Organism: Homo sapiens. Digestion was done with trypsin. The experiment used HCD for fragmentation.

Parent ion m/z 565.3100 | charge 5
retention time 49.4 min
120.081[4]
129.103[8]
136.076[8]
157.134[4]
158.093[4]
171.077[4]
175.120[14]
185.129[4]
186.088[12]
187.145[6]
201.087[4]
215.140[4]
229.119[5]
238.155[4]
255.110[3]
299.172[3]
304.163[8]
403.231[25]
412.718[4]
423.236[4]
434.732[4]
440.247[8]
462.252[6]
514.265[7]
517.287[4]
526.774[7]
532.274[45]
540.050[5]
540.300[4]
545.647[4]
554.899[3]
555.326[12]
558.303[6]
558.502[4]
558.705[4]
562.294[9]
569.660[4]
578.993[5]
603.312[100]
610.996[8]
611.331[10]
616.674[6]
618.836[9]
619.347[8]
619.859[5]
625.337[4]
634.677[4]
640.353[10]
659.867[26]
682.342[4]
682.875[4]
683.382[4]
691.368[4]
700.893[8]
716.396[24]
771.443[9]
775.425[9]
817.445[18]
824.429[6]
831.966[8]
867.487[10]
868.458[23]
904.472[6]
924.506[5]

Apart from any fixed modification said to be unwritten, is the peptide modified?
Nope.

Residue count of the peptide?
Peptide length = 28 residues.

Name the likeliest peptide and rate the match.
{"KKGGPSPGDVEAIKNAIANASTLAEVER": "99%"}

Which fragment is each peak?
{"129.10": "b2^2+", "157.13": "int. AI-CO", "158.09": "y1-NH3", "175.12": "y1", "185.13": "int. AI", "186.09": "int. NA", "187.15": "int. TL-CO", "201.09": "int. EA", "215.14": "int. TL", "229.12": "int. VE", "299.17": "int. NAI", "304.16": "y2", "403.23": "y3", "412.72": "b9^2+", "462.25": "b10^2+", "514.27": "y4-H2O", "517.29": "b16^3+", "526.77": "b11^2+", "532.27": "y4", "555.33": "b6", "562.29": "b12^2+", "603.31": "y5", "616.67": "b19^3+", "618.84": "b13^2+", "640.35": "b20^3+", "716.40": "y6", "775.43": "b16^2+", "817.45": "y7", "824.43": "b9", "831.97": "b17^2+", "867.49": "b18^2+", "904.47": "y8", "924.51": "b19^2+"}

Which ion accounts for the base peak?
m/z 603.312 is labelled y5, which refers to the last 5 residues (AEVER), charge 1+.

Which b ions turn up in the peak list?
b2, b6, b9, b10, b11, b12, b13, b16, b17, b18, b19 and b20.

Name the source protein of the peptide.
U2 small nuclear ribonucleoprotein A' (SNRPA1, P09661), residues 192 to 219.

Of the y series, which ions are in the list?
y1, y2, y3, y4, y5, y6, y7 and y8.